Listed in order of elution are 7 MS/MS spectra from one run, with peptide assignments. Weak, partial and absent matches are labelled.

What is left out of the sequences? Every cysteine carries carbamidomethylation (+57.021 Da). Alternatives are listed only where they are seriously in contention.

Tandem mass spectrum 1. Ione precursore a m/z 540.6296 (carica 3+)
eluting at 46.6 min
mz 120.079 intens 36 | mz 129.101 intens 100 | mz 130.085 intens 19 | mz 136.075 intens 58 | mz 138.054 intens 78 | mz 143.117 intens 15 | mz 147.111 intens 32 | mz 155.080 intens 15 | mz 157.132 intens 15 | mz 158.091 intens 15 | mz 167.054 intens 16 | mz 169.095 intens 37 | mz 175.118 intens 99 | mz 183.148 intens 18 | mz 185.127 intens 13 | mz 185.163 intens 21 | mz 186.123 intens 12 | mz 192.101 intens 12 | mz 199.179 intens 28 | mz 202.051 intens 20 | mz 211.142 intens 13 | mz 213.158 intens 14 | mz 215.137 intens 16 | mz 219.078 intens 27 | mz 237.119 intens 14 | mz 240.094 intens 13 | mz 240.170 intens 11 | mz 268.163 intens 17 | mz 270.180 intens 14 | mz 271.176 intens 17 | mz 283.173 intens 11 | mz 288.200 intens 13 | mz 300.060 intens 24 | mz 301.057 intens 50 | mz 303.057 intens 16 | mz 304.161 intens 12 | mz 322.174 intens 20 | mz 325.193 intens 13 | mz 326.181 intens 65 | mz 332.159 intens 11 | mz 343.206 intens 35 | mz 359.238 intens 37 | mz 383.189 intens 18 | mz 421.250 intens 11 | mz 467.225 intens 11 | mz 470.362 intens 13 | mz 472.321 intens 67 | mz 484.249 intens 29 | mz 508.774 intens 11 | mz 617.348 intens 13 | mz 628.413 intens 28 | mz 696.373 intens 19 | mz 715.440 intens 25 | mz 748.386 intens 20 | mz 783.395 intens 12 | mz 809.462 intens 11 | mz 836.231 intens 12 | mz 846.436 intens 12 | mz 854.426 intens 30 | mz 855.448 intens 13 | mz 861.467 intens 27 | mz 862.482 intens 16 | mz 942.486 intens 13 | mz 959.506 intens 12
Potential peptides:
#1 YTKPAVDESGVIAIR via the M+1 peak (99%)
Calculated monoisotopic mass: 1617.8726 Da
Share of listed intensity explained: 30%
Protein's organism: Nitrospira moscoviensis
Residues the ladder does not order: Y1-V6, D7-E8, G10-V11
Peak labels: {"136.08": "imm(Y)", "158.09": "y1-NH3", "175.12": "y1", "237.12": "a2", "268.16": "int. PAV", "270.18": "int. GVI", "271.18": "y2-NH3", "288.20": "y2", "322.17": "b6-NH3 2+", "359.24": "y3", "383.19": "int. PAVD", "472.32": "y4", "628.41": "y6", "715.44": "y7", "942.49": "y9-NH3", "959.51": "y9"}

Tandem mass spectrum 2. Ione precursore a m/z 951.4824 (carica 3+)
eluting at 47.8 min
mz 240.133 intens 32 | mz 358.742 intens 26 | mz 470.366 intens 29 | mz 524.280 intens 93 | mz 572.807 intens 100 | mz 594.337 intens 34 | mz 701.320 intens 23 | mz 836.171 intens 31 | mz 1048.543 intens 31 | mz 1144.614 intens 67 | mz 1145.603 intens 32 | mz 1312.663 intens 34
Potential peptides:
#1 APAVATEDTKAPASPMPAPPPASTPPPQR via the M+2 peak (60%)
Peak labels: {"240.13": "b3", "524.28": "y10 2+", "572.81": "y11 2+", "594.34": "y5", "1048.54": "y21 2+", "1144.61": "y11"}

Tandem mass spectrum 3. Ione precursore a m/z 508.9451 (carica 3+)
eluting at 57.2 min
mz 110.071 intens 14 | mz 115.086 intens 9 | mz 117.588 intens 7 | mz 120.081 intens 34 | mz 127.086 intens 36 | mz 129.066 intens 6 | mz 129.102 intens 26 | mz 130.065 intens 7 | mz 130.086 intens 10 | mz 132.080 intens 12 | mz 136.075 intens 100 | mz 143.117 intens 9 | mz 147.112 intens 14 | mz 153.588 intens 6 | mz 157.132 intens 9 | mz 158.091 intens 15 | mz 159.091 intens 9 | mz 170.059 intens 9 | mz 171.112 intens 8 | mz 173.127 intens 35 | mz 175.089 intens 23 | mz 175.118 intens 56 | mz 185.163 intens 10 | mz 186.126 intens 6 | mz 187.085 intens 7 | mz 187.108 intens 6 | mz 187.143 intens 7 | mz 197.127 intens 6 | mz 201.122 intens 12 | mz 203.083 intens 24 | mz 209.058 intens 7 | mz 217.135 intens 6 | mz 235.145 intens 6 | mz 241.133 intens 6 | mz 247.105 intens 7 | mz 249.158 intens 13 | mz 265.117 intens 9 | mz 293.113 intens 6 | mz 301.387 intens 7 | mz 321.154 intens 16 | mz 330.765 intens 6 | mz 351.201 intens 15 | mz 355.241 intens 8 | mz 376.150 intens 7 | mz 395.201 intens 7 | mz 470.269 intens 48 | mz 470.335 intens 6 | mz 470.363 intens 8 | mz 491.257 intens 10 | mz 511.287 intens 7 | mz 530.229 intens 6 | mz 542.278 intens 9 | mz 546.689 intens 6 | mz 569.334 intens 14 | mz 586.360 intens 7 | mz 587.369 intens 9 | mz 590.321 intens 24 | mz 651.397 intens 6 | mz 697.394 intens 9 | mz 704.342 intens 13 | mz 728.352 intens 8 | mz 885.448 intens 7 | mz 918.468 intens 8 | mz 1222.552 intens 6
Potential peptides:
#1 RVVDVQVDYVGFK via the M+1 peak (99%)
Calculated monoisotopic mass: 1522.8144 Da
Share of listed intensity explained: 33%
Protein's organism: Nitrospira moscoviensis
Residues the ladder does not order: R1-V3, D8-V10, G11-F12
Peak labels: {"120.08": "b2-NH3 2+", "129.10": "y1-H2O", "130.09": "y1-NH3", "136.08": "imm(Y)", "147.11": "y1", "351.20": "y3", "355.24": "b3", "470.27": "b4", "569.33": "b5", "697.39": "b6", "728.35": "y6"}

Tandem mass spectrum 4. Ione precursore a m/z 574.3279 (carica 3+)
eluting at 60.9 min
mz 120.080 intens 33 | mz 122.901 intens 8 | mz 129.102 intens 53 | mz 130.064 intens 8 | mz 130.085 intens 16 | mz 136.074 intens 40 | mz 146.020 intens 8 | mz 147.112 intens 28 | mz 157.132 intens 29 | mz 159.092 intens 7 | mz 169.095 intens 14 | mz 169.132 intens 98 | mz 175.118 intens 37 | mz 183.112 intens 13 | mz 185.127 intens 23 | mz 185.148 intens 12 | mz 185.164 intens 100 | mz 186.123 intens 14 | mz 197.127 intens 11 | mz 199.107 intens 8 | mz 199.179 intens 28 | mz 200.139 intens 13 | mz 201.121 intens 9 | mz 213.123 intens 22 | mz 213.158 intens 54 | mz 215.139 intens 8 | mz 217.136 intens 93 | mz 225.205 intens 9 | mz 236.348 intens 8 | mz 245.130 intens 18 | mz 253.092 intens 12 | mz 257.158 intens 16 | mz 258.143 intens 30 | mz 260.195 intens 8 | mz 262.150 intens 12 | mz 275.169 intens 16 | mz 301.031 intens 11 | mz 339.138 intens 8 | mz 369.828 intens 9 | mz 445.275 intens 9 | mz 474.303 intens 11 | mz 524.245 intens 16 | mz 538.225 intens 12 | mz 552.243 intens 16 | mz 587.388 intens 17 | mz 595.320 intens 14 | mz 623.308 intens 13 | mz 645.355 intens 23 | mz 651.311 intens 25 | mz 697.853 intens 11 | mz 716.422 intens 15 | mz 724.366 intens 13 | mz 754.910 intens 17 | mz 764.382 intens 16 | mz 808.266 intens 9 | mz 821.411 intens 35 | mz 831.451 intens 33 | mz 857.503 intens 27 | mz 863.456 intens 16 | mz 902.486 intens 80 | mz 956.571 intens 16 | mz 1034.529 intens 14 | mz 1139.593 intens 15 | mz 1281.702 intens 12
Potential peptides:
#1 VLLADDHVLVAEGIQK via the M+1 peak (90%)
Calculated monoisotopic mass: 1718.9567 Da
Share of listed intensity explained: 29%
Protein's organism: Nitrospira moscoviensis
Residues the ladder does not order: V1-L2, L3-H7, L9-V10, A11-E12, G13-I14
Peak labels: {"129.10": "y1-H2O", "130.09": "y1-NH3", "147.11": "y1", "185.16": "a2", "213.16": "b2", "257.16": "y2-H2O", "258.14": "y2-NH3", "275.17": "y2", "445.28": "y4", "645.36": "y6", "764.38": "b7", "857.50": "y8", "863.46": "b8", "956.57": "y9"}

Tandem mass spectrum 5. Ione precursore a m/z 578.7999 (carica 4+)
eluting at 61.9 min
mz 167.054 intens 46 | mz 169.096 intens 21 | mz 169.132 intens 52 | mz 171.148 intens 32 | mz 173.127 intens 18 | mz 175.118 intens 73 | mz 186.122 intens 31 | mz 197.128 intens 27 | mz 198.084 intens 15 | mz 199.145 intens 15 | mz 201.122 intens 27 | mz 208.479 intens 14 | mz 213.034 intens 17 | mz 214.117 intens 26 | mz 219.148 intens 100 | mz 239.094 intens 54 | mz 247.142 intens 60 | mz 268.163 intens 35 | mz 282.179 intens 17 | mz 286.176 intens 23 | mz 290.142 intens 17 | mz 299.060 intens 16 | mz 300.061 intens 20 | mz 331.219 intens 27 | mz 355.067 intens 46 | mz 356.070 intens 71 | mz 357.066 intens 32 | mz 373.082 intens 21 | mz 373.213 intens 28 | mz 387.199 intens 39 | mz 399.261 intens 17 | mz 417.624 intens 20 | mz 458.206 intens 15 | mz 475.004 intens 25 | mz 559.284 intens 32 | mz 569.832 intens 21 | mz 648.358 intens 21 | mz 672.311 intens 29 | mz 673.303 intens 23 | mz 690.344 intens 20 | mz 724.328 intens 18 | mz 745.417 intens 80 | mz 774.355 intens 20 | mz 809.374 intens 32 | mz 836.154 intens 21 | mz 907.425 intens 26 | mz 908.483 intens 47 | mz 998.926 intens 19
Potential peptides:
#1 VVSLVPVAADQDGETVDVADRR via the M+1 peak (90%)
Calculated monoisotopic mass: 2310.1816 Da
Share of listed intensity explained: 23%
Protein's organism: Nitrospira moscoviensis
Residues the ladder does not order: P6-V7, A8-D12, G13-D20
Peak labels: {"171.15": "a2", "175.12": "y1", "199.15": "b2", "268.16": "b3-H2O", "286.18": "b3", "331.22": "y2", "399.26": "b4", "559.28": "y10 2+", "672.31": "y12-NH3 2+", "809.37": "y15 2+", "907.43": "y17 2+"}

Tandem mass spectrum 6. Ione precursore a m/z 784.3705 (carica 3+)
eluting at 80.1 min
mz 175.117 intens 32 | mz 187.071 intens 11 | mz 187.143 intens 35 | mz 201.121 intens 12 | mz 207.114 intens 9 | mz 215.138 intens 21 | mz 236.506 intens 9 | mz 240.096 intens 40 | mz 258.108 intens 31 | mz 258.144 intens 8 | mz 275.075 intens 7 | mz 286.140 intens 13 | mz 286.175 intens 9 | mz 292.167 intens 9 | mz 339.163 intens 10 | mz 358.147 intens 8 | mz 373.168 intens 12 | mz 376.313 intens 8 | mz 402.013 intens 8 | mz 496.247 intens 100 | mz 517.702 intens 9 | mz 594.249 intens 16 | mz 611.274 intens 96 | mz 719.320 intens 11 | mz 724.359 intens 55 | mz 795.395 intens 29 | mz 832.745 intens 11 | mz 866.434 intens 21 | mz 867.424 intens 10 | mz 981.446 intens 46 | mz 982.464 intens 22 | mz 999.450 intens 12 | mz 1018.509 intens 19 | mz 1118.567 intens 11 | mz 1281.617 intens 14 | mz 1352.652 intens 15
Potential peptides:
#1 EQVGWHYVNSGIDAALN(deam)GTYR (90%)
Calculated monoisotopic mass: 2350.0978 Da
Precursor mass error: -3.5 ppm
Share of listed intensity explained: 72%
Protein's organism: Nitrospira moscoviensis
Residues the ladder does not order: E1-Q2, V3-V8, N9-I12, G18-Y20
Peak labels: {"175.12": "y1", "187.07": "int. DA", "240.10": "b2-H2O", "258.11": "b2", "258.14": "int. SGI", "286.14": "int. GID", "339.16": "b3-H2O", "373.17": "int. SGID", "496.25": "y4", "594.25": "y5-NH3", "611.27": "y5", "719.32": "b6-H2O", "724.36": "y6", "795.40": "y7", "866.43": "y8", "867.42": "y16-H2O 2+", "981.45": "y9", "999.45": "b8", "1352.65": "y13"}

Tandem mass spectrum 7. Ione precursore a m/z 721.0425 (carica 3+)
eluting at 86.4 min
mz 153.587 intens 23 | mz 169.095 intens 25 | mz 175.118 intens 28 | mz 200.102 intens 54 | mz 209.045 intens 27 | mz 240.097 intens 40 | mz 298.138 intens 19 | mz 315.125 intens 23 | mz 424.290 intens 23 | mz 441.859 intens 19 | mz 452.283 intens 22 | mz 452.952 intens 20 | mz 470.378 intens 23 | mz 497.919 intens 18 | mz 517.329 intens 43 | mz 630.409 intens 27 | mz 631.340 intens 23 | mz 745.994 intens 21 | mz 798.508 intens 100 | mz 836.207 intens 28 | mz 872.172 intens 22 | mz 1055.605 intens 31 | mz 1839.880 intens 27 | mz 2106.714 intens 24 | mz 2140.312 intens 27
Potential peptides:
#1 AQDYSEAQLVEQPAIGLLSK via the M+1 peak (90%)
Calculated monoisotopic mass: 2159.1110 Da
Share of listed intensity explained: 41%
Protein's organism: Nitrospira moscoviensis
Residues the ladder does not order: A1-Q2, Y4-V10, E11-Q12, P13-A14, G16-K20
Peak labels: {"200.10": "b2", "315.13": "b3", "452.28": "int. PAIGL", "517.33": "y5", "630.41": "y6", "798.51": "y8", "1055.61": "y10"}

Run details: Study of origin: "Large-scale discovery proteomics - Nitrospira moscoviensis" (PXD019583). Sample species: Nitrospira moscoviensis. Sample conditions: run type: fraction series; strain: M-1; genome: NZ_CP011801.1; material: cells; medium: NOB mineral salts medium with nitrite; setting: membrane bioreactor, steady state; extract: soluble protein fraction, high pH reversed-phase fractionated; fraction: high pH fraction 4. The digesting enzyme was trypsin. Spectra from Q Exactive.